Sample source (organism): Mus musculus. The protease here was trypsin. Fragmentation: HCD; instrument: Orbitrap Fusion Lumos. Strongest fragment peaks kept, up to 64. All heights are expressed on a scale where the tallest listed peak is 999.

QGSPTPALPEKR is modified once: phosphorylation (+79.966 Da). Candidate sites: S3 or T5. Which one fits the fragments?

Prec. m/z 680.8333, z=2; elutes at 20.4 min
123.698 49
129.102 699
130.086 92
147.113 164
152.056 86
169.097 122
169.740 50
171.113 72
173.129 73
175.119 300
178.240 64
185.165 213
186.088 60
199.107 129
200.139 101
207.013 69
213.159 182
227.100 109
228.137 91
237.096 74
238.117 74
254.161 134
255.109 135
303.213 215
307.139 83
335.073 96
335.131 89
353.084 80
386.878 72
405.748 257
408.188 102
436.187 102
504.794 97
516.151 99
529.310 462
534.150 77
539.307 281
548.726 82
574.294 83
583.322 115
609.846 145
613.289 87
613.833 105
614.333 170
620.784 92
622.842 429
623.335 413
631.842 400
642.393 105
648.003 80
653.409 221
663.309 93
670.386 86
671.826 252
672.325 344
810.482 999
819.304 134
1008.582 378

The modification is placed on S3, which gives QGS[+79.9663]PTPALPEKR. b3 at 353.084, y9(2+) at 504.794 and y9 at 1008.582: consistent with S3, not with T5.

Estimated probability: 99%
Matched peaks: internal PA (169.10) | internal PT-28 (171.11) | y1 (175.12) | b2 (186.09) | internal PT (199.11) | b3-98 (255.11) | y2 (303.21) | b3-18 (335.07) | b3 (353.08) | y7(2+) (405.75) | y9(2+) (504.79) | y4 (529.31) | y10-98(2+) (539.31) | prec-98(2+) (631.84) | y5 (642.39) | prec-18(2+) (671.83) | prec-17(2+) (672.33) | y7 (810.48) | y9 (1008.58)